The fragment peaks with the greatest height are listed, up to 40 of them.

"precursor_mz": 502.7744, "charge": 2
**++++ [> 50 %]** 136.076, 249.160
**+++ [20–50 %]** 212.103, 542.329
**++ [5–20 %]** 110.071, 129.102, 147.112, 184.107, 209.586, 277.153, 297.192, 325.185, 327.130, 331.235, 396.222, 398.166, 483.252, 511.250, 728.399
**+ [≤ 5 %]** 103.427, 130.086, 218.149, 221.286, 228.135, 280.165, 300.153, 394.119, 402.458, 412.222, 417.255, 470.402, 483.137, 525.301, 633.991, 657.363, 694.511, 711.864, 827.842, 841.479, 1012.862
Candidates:
1) YIADPNIAK (confident, 99%)
Modifications: none | Calculated monoisotopic mass: 1003.5338 Da | Precursor error: +0.4 ppm | Species: Homo sapiens | Precursor neutral mass: 1003.534 Da
Matched peaks: 147.112 (y1), 218.149 (y2), 331.235 (y3), 542.329 (y5), 657.363 (y6), 728.399 (y7), 841.479 (y8), 277.153 (b2), 129.102 (y1-H2O), 130.086 (y1-NH3), 525.301 (y5-NH3), 249.160 (a2), 184.107 (internal PN-CO), 212.103 (internal PN), 228.135 (internal NI), 300.153 (internal IAD), 325.185 (internal PNI), 327.130 (internal DPN), 396.222 (internal PNIA), 398.166 (internal ADPN), 136.076 (imm. Y)

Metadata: The sample was obtained from Homo sapiens. Conditions of this sample: material: peripheral blood mononuclear cells; clinical group: acute myeloid leukemia; extract: HLA-bound peptides (immunoprecipitation). Enzyme field: none; sample not digested. Fragmentation method: HCD.